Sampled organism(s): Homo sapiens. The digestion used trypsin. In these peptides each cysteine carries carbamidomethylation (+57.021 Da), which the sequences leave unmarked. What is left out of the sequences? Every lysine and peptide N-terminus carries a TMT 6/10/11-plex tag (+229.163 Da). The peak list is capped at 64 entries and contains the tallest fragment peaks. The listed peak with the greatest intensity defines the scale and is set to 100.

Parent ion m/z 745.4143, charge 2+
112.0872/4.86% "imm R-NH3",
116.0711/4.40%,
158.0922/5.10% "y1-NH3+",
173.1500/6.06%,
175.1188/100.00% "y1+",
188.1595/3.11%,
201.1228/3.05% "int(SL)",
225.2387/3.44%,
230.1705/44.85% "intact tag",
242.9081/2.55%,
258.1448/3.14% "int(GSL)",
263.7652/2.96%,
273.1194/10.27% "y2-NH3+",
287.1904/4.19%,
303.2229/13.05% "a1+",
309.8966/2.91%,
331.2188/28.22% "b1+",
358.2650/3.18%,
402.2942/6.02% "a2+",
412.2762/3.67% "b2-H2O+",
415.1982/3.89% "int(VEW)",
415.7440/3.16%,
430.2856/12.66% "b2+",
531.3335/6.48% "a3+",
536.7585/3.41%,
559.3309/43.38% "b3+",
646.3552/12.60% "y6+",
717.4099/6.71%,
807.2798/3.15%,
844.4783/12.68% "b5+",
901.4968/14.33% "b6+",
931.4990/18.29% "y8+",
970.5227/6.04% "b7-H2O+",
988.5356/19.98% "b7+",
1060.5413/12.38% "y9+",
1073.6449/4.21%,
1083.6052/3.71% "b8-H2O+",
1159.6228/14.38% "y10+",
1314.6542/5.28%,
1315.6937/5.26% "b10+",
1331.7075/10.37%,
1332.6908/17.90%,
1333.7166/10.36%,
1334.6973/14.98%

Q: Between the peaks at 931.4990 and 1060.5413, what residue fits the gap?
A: The separation is 129.0423, consistent with glutamate (E) at residue mass 129.0426.

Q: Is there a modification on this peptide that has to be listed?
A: No.

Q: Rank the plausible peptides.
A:
* TVEWVGSLVDR, 0.99

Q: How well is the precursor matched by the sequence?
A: Expected m/z 745.4142; deviation +0.1 ppm.

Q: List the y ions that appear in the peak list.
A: y1, y6, y8, y9 and y10.

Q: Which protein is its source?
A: 3 beta-hydroxysteroid dehydrogenase/Delta 5-->4-isomerase type 1 (HSD3B1, P14060), residues 353 to 363 (not unique: other genes encoding it, 1).

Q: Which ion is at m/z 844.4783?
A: At m/z 844.4783: b5+, corresponding to the first 5 residues (TVEWV), charge 1+.